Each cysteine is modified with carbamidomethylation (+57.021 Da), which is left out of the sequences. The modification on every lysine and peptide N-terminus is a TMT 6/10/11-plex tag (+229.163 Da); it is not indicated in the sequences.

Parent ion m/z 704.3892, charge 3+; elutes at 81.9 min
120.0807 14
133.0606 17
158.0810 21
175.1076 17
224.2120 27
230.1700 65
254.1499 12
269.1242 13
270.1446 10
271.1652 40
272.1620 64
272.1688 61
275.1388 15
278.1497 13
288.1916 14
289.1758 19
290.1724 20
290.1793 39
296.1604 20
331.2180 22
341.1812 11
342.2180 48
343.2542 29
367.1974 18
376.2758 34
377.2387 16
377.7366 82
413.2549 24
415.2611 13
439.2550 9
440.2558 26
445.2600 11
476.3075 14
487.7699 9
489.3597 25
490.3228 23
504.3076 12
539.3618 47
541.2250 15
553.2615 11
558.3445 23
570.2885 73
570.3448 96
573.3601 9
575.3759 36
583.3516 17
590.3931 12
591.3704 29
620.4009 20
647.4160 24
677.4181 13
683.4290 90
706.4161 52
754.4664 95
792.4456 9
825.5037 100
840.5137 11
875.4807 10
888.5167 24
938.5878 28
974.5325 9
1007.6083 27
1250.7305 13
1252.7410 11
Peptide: TPAALAALSLTGSGTPPTAAN
ID confidence: probable
PTMs: only the fixed ones | Chemical formula: C89[13C]4H156N23[15N]O31 | Theoretical neutral mass: 2110.1473 Da | Precursor error: -0.7 ppm | Cleavages seen: 9 of 20 | Organism: Homo sapiens | Observed mass: 2110.146 Da | Specificity: one end was not made by the enzyme
Annotated peaks: 133.0606 y1; 230.1700 tag ion; 254.1499 int(ALS-H2O); 270.1446 int(PTA); 272.1620 int(ALS); 275.1388 y3; 278.1497 int(TPP-H2O); 296.1604 int(TPP); 331.2180 b1; 341.1812 int(PTAA); 367.1974 int(PPTA); 415.2611 int(LSLT); 553.2615 y6-NH3; 570.2885 y6; 570.3448 b4; 683.4290 b5; 754.4664 b6; 825.5037 b7; 938.5878 b8; 1007.6083 b9-H2O

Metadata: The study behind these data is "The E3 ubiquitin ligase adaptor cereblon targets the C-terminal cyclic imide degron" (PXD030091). Species in the dataset: Homo sapiens and Bos taurus. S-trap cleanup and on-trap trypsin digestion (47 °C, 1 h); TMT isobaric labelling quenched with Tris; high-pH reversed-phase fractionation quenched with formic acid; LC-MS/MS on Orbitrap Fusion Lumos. Sample details: strain: HEK293T; material: cells. Enzyme used for proteolysis: trypsin. Setup: Orbitrap Fusion Lumos, HCD.